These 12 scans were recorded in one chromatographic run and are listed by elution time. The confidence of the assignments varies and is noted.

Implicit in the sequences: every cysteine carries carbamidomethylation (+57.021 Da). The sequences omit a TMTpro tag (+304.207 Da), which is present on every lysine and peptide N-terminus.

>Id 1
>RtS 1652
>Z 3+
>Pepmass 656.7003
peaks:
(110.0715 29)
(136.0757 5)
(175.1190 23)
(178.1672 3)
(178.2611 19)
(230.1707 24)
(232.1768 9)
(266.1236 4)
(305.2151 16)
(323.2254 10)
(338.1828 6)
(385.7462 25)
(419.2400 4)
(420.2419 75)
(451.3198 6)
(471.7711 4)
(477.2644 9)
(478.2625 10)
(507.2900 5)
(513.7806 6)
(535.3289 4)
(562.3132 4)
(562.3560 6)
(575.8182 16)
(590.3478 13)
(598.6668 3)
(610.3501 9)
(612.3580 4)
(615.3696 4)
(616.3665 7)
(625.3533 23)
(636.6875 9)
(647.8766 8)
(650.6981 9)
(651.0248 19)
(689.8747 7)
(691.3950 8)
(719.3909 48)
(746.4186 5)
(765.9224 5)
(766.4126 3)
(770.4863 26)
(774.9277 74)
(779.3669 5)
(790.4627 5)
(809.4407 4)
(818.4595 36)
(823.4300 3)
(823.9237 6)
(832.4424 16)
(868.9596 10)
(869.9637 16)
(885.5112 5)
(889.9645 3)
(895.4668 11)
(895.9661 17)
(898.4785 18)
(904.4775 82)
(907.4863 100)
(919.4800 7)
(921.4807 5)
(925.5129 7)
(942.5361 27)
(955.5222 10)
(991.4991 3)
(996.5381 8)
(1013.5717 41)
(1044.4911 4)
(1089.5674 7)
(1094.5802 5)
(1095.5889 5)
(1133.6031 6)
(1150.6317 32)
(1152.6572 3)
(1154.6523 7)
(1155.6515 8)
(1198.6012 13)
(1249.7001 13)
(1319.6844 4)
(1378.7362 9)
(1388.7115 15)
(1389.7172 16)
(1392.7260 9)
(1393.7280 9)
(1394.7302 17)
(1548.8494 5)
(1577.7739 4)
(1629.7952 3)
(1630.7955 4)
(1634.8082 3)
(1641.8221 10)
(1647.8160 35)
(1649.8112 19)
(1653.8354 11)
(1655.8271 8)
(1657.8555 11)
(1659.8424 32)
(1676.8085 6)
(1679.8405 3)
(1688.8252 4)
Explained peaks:
imm. H: 110.0715
imm. Y: 136.0757
y1+: 175.1190
HAG internal: 266.1236
whole tag: 305.2151
y2+: 338.1828
y3++: 385.7462
b1+: 420.2419
y5++: 471.7711
b2+: 477.2644
b6++: 478.2625
y6++: 507.2900
b7++: 513.7806
a3+: 562.3560
y7++: 575.8182
b3+: 590.3478
y8++: 625.3533
parent-H2O+++: 650.6981
parent-NH3+++: 651.0248
y9++: 689.8747
a4+: 691.3950
b4+: 719.3909
y10++: 746.4186
y11-H2O++: 765.9224
y11-NH3++: 766.4126
y3+: 770.4863
y11++: 774.9277
a5+: 790.4627
b5+: 818.4595
y4+: 885.5112
y5-NH3+: 925.5129
y5+: 942.5361
b6+: 955.5222
y6-NH3+: 996.5381
y6+: 1013.5717
y7-NH3+: 1133.6031
y7+: 1150.6317
b9+: 1198.6012
y8+: 1249.7001
y9+: 1378.7362
y11+: 1548.8494
Suggested sequence: DGIEVHAGDKYR
Probability: 0.99
Also possible: nothing close
Explained intensity: 50%; Backbone bonds with an ion: 11 of 11

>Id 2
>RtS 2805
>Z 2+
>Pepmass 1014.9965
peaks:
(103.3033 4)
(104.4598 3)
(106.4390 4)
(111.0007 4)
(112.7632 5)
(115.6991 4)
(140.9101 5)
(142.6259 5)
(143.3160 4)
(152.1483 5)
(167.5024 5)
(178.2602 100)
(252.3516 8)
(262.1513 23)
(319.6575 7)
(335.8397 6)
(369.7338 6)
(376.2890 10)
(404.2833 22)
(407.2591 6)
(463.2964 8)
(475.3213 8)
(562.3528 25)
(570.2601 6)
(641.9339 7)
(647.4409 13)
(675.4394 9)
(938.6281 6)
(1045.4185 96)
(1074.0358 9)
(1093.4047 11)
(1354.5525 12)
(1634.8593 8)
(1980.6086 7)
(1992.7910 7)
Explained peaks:
y2+: 262.1513
a1+: 376.2890
b1+: 404.2833
b2+: 475.3213
b3+: 562.3528
a4+: 647.4409
b4+: 675.4394
y9+: 1045.4185
y12+: 1354.5525
Suggested sequence: VASLPPDPCGPCPDSR
Probability: 0.90
Also possible: nothing close
Explained intensity: 47%; Backbone bonds with an ion: 6 of 15

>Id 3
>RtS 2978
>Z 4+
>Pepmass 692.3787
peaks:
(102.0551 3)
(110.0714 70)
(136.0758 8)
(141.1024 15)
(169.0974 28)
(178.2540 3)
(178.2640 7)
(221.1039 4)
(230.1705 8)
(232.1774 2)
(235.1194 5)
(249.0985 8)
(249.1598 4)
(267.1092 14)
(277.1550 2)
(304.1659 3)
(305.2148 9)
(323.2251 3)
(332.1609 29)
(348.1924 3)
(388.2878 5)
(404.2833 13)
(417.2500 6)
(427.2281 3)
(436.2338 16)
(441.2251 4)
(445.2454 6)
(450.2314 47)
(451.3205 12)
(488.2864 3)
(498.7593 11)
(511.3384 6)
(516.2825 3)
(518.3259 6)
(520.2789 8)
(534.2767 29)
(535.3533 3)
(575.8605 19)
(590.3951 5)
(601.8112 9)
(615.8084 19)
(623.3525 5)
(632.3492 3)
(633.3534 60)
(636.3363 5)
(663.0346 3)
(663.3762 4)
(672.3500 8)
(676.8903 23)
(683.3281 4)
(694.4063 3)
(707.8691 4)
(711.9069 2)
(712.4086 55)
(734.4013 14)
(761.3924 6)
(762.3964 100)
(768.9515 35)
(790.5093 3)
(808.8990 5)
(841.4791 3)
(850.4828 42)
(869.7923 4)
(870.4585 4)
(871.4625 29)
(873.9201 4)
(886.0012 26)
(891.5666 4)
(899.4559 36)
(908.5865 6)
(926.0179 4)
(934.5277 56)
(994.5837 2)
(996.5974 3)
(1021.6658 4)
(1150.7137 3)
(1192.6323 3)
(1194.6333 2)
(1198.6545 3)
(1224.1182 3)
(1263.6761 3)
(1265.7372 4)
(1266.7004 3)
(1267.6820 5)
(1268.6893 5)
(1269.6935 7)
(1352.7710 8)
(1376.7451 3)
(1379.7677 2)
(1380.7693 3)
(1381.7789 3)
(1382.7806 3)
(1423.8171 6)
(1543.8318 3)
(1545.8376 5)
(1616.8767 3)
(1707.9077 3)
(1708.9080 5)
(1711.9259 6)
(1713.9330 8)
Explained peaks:
imm. E: 102.0551
imm. H: 110.0714
imm. Y: 136.0758
PA-CO internal: 141.1024
PA internal: 169.0974
HP internal: 235.1194
EH-H2O internal: 249.0985
YL-CO internal: 249.1598
EH internal: 267.1092
YL internal: 277.1550
whole tag: 305.2148
PAY internal: 332.1609
AYL internal: 348.1924
b1+: 404.2833
b5-H2O++: 441.2251
PAYL internal: 445.2454
b5++: 450.2314
y1+: 451.3205
b6++: 498.7593
y6++: 511.3384
PAYLA internal: 516.2825
b2+: 518.3259
b7++: 534.2767
y7++: 575.8605
y2-NH3+: 590.3951
b8++: 615.8084
y14+++: 623.3525
b3+: 633.3534
b9++: 672.3500
y9++: 676.8903
b10++: 707.8691
y10++: 712.4086
a4+: 734.4013
b4+: 762.3964
y11++: 768.9515
y4-NH3+: 790.5093
b12++: 808.8990
y12-H2O++: 841.4791
y12++: 850.4828
a5+: 871.4625
y13++: 886.0012
y5-NH3+: 891.5666
b5+: 899.4559
y5+: 908.5865
y14-NH3++: 926.0179
y14++: 934.5277
y6+: 1021.6658
y7+: 1150.7137
y8+: 1265.7372
y9+: 1352.7710
y10+: 1423.8171
Suggested sequence: VNDEHPAYLASDEITTVRK
Probability: 0.99
Also possible: nothing close
Explained intensity: 81%; Backbone bonds with an ion: 15 of 18

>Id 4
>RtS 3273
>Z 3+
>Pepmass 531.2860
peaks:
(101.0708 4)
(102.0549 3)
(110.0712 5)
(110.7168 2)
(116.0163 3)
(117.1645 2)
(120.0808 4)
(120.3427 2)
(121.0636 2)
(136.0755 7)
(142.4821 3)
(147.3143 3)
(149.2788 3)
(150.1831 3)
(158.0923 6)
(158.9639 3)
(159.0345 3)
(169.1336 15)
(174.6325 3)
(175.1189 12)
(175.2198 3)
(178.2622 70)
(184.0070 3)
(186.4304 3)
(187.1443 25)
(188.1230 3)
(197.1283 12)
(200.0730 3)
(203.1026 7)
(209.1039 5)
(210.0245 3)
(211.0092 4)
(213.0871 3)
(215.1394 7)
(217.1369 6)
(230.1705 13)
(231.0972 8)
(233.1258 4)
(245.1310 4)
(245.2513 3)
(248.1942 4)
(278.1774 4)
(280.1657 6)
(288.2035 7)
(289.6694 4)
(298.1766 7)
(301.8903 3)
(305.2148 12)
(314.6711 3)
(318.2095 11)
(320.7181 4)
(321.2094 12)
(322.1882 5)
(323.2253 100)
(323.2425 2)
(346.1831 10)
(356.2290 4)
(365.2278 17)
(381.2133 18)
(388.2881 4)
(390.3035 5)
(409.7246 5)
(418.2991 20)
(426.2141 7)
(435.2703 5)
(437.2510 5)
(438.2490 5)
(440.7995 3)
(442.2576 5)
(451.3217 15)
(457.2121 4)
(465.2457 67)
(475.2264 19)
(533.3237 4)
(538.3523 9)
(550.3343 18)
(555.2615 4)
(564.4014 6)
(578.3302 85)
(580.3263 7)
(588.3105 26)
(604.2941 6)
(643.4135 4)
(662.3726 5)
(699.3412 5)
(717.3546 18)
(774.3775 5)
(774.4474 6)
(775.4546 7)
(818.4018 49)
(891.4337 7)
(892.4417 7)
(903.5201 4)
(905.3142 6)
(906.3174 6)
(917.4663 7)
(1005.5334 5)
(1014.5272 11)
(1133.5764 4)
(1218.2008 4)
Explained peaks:
imm. E: 102.0549
y1-NH3+: 158.0923
y1+: 175.1189
PVT-H2O internal: 280.1657
PVT internal: 298.1766
whole tag: 305.2148
y3+: 346.1831
a1+: 437.2510
y4-H2O+: 457.2121
b1+: 465.2457
y4+: 475.2264
a2+: 550.3343
b2+: 578.3302
y5+: 588.3105
y6-H2O+: 699.3412
y6+: 717.3546
b4+: 774.4474
y7+: 818.4018
y8+: 917.4663
y9+: 1014.5272
Suggested sequence: CLPVTELENGR
Probability: 0.99
Also possible: nothing close
Explained intensity: 38%; Backbone bonds with an ion: 9 of 10

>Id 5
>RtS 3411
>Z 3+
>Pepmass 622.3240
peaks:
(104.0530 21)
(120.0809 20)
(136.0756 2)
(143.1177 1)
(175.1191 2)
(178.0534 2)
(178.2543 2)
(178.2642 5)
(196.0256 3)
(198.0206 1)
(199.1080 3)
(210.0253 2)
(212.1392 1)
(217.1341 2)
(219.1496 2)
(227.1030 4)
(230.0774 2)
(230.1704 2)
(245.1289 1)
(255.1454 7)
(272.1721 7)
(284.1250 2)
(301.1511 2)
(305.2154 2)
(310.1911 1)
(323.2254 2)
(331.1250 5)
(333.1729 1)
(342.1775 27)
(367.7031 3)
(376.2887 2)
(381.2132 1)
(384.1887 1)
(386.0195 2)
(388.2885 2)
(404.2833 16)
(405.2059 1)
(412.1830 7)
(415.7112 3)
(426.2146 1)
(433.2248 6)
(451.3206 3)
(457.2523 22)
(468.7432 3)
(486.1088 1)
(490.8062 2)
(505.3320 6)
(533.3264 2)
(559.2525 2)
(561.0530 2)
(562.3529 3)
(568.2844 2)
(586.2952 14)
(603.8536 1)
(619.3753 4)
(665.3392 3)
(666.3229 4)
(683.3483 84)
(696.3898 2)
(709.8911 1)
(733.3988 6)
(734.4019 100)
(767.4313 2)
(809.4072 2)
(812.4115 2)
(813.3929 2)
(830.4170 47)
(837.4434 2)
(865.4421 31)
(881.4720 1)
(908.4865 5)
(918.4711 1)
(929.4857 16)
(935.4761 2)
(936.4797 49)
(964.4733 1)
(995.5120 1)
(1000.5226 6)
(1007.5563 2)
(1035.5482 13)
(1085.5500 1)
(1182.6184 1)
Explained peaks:
imm. M: 104.0530
imm. F: 120.0809
y1+: 175.1191
PE-CO internal: 199.1080
FP-CO internal: 217.1341
PE internal: 227.1030
GGD internal: 230.0774
FP internal: 245.1289
y2-NH3+: 255.1454
y2+: 272.1721
PEG internal: 284.1250
whole tag: 305.2154
TGGD internal: 331.1250
y6-H2O++: 333.1729
y6++: 342.1775
a1+: 376.2887
b1+: 404.2833
PEGQ internal: 412.1830
y7++: 415.7112
y4+: 457.2523
b2+: 505.3320
b3+: 562.3529
y5-H2O+: 568.2844
y5+: 586.2952
b4+: 619.3753
y6-H2O+: 665.3392
y6-NH3+: 666.3229
y6+: 683.3483
b5+: 734.4019
y7-H2O+: 812.4115
y7-NH3+: 813.3929
y7+: 830.4170
a6+: 837.4434
b6+: 865.4421
a7+: 908.4865
b7-H2O+: 918.4711
y8+: 929.4857
b7+: 936.4797
y9+: 1000.5226
a8+: 1007.5563
b8+: 1035.5482
b9+: 1182.6184
Suggested sequence: VTGGDMAVFPEGQPR
Probability: 0.99
Also possible: nothing close
Explained intensity: 87%; Backbone bonds with an ion: 13 of 14

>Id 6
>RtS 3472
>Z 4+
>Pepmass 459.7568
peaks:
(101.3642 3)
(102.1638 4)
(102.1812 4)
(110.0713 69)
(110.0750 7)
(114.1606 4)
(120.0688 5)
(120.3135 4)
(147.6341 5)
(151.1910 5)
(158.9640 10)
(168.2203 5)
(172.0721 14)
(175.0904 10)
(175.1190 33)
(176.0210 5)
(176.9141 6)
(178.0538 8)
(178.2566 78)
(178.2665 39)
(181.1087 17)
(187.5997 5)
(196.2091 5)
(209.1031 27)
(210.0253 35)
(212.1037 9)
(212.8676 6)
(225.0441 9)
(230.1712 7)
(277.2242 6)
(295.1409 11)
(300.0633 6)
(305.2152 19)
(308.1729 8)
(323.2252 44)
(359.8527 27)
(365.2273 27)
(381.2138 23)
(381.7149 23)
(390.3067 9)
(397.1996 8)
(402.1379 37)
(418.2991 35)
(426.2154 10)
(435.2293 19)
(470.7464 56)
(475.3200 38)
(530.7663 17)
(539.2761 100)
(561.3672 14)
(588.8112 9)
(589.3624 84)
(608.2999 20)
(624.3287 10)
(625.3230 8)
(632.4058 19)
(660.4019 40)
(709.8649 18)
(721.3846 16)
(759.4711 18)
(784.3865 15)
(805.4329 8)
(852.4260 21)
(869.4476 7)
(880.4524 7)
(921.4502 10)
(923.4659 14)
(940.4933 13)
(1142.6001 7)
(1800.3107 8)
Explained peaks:
imm. H: 110.0713
GN internal: 172.0721
y1+: 175.1190
HA-CO internal: 181.1087
HA internal: 209.1031
whole tag: 305.2152
AVH internal: 308.1729
y8+++: 359.8527
a1+: 390.3067
b1+: 418.2991
y6++: 435.2293
y7++: 470.7464
b2+: 475.3200
y8-NH3++: 530.7663
y8++: 539.2761
a3+: 561.3672
y9++: 588.8112
b3+: 589.3624
y4-NH3+: 608.2999
y10++: 624.3287
y4+: 625.3230
a4+: 632.4058
b4+: 660.4019
y12++: 709.8649
y5-NH3+: 721.3846
b5+: 759.4711
y6-NH3+: 852.4260
y6+: 869.4476
y7-NH3+: 923.4659
y7+: 940.4933
Suggested sequence: LGNAVHAMIMYRR
Probability: 0.99
Also possible: nothing close
Explained intensity: 60%; Backbone bonds with an ion: 9 of 12

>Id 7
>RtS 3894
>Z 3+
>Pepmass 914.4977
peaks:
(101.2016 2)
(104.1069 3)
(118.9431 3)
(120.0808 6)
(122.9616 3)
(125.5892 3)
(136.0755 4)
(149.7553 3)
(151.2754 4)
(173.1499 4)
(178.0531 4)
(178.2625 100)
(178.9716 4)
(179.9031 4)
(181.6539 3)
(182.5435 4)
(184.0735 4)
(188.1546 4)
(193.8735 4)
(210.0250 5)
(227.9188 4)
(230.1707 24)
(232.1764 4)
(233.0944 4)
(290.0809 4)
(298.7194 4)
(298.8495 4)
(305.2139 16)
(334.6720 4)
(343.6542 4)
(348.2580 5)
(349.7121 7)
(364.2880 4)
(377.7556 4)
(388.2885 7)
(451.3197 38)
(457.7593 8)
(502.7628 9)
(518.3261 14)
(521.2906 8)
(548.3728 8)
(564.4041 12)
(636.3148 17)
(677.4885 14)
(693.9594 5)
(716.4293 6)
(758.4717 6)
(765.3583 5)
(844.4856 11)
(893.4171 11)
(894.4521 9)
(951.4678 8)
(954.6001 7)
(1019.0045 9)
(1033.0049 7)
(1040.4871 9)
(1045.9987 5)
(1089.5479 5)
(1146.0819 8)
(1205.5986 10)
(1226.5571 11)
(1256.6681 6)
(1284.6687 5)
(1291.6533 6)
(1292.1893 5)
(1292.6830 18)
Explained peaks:
imm. F: 120.0808
imm. Y: 136.0755
whole tag: 305.2139
y1+: 451.3197
b2+: 521.2906
y2+: 564.4041
b3+: 636.3148
y3+: 677.4885
y6++: 693.9594
y7++: 758.4717
b4+: 765.3583
b5+: 893.4171
b10++: 894.4521
b11++: 951.4678
y5+: 954.6001
b12++: 1033.0049
b6+: 1040.4871
b13++: 1089.5479
b14++: 1146.0819
b8+: 1226.5571
Suggested sequence: TDDEQFADEKNYLIK
Probability: 0.99
Also possible: nothing close
Explained intensity: 36%; Backbone bonds with an ion: 12 of 14

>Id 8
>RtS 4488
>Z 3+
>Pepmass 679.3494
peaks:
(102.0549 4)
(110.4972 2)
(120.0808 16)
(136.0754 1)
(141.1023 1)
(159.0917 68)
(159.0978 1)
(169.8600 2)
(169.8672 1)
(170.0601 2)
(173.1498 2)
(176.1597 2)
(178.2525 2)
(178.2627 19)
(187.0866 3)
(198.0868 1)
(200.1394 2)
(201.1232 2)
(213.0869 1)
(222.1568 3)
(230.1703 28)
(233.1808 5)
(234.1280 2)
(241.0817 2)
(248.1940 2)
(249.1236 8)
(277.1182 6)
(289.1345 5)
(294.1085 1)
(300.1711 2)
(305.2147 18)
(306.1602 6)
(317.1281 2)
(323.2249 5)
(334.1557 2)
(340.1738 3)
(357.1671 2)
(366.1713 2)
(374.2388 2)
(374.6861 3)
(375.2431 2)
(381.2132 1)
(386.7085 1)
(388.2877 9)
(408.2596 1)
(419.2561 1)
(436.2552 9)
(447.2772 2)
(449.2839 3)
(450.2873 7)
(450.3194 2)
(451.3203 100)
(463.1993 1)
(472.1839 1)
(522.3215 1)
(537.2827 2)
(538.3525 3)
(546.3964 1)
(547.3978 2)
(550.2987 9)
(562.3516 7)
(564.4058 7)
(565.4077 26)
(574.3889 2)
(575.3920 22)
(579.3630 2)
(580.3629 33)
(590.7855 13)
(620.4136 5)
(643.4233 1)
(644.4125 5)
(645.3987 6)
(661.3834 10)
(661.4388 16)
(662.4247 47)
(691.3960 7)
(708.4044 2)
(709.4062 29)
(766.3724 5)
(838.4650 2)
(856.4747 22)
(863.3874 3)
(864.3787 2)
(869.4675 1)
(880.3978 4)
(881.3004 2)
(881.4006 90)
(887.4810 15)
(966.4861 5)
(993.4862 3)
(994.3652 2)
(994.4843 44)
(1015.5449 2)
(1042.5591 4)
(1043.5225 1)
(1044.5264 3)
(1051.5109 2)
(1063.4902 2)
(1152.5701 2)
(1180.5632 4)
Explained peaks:
imm. E: 102.0549
imm. F: 120.0808
imm. W: 159.0917
FE-CO internal: 249.1236
FE internal: 277.1182
IW internal: 300.1711
whole tag: 305.2147
WF-CO internal: 306.1602
WF internal: 334.1557
a1+: 408.2596
b1+: 436.2552
y1+: 451.3203
WFE internal: 463.1993
b2+: 550.2987
y2-H2O+: 562.3516
y2+: 580.3629
y3-H2O+: 691.3960
y3+: 709.4062
b4+: 766.3724
y4-H2O+: 838.4650
y4+: 856.4747
b5-H2O+: 863.3874
b5-NH3+: 864.3787
b5+: 881.4006
a6+: 966.4861
b6+: 994.4843
y5+: 1042.5591
a7+: 1152.5701
b7+: 1180.5632
Suggested sequence: MNESDIWFEEK
Probability: 0.99
Also possible: nothing close
Explained intensity: 59%; Backbone bonds with an ion: 9 of 10

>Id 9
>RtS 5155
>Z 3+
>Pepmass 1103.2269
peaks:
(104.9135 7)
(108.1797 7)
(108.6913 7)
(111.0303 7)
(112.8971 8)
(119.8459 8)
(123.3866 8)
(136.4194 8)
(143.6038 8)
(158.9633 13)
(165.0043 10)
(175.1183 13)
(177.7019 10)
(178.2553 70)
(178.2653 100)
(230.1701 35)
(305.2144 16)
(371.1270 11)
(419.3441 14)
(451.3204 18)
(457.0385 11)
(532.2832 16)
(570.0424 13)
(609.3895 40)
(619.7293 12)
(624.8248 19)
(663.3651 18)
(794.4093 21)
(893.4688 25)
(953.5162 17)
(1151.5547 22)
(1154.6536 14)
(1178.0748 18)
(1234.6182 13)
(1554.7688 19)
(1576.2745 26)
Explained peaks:
whole tag: 305.2144
y1+: 451.3204
y3+: 609.3895
b4+: 663.3651
b5+: 794.4093
b6+: 893.4688
y7+: 953.5162
y19++: 1151.5547
b19++: 1178.0748
Suggested sequence: GTAEMVLAELYVSDREGNDATGDGTK
Probability: 0.90
Also possible: nothing close
Explained intensity: 29%; Backbone bonds with an ion: 7 of 25

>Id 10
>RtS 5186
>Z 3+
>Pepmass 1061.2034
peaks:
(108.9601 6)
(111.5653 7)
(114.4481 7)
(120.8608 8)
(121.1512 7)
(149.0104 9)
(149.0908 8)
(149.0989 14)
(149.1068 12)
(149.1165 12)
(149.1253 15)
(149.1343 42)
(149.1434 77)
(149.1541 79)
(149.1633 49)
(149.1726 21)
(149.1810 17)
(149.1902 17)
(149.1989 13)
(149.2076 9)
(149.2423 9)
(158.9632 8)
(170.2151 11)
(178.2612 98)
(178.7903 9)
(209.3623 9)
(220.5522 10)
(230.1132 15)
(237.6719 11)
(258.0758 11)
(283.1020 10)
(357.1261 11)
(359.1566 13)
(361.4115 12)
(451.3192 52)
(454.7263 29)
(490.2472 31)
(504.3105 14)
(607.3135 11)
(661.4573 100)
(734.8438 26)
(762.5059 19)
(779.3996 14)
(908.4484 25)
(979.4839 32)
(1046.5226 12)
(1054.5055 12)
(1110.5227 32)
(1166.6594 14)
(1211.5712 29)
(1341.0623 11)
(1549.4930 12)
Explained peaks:
TQE internal: 359.1566
y1+: 451.3192
b2+: 504.3105
y3+: 661.4573
y4+: 762.5059
b4+: 779.3996
b5+: 908.4484
b6+: 979.4839
b7-CH4SO+: 1046.5226
b7+: 1110.5227
y8+: 1166.6594
b8+: 1211.5712
Suggested sequence: AQM[Oxidation]QEAMTQEVSDVFSDTTTPIK
Probability: 0.90
Also possible: nothing close
Explained intensity: 31%; Backbone bonds with an ion: 10 of 22

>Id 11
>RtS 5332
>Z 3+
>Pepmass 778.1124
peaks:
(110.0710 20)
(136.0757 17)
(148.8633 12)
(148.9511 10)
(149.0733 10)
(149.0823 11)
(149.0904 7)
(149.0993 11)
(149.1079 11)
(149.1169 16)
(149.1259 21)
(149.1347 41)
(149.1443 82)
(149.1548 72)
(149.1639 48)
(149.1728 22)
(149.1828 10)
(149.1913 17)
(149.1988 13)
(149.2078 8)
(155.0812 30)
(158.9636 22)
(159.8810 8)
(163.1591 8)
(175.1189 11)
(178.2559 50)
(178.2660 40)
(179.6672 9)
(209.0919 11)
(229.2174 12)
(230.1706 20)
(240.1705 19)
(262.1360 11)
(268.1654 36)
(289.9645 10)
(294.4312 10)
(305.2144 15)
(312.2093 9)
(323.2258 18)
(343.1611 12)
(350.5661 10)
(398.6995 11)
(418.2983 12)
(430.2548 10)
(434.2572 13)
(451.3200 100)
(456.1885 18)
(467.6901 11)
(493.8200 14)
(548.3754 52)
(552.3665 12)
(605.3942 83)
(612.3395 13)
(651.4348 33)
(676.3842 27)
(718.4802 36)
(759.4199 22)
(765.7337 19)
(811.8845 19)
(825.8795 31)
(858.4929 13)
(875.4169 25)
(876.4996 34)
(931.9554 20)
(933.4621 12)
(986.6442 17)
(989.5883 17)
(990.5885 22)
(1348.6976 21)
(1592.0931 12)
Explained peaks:
PGL internal: 268.1654
whole tag: 305.2144
LND internal: 343.1611
b1+: 434.2572
y1+: 451.3200
y2+: 548.3754
y3+: 605.3942
b3+: 676.3842
y4+: 718.4802
b4-H2O+: 759.4199
b5-H2O+: 858.4929
b5+: 876.4996
b6+: 989.5883
Suggested sequence: ELETVLNDEPGLLGPK
Probability: 0.99
Also possible: nothing close
Explained intensity: 30%; Backbone bonds with an ion: 8 of 15

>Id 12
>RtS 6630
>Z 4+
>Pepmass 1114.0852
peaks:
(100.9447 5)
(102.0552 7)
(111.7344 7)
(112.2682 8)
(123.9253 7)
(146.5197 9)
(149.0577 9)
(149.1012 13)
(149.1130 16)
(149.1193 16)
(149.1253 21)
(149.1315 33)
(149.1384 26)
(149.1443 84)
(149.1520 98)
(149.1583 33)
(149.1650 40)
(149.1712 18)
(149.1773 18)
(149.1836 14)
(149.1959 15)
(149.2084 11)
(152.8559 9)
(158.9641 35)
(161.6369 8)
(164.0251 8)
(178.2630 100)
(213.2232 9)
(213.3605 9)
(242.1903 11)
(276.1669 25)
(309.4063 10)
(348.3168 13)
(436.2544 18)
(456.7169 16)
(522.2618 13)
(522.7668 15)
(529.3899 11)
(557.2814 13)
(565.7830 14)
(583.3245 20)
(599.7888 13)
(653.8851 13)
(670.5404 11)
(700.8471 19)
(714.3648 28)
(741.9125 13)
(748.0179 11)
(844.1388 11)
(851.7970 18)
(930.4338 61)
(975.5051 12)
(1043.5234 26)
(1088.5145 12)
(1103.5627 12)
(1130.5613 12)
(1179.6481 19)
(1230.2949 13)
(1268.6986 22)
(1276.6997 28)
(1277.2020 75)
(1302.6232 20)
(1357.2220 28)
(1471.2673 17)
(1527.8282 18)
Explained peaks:
imm. E: 102.0552
y2+: 276.1669
b1+: 436.2544
b2+: 583.3245
b3+: 714.3648
b5+: 930.4338
b6+: 1043.5234
b7+: 1130.5613
y20++: 1276.6997
y20++ M+1: 1277.2020
b22-H2O++: 1471.2673
Suggested sequence: MFMSELSGNVIDICPVGALTSKPYAFTARPWETR
Probability: 0.60
Also possible: nothing close

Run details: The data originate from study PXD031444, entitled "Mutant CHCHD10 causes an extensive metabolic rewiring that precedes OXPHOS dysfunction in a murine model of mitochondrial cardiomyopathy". The sample derives from Mus musculus. Protein digestion was performed with trypsin. Fragmentation: HCD; instrument: Orbitrap Fusion Lumos.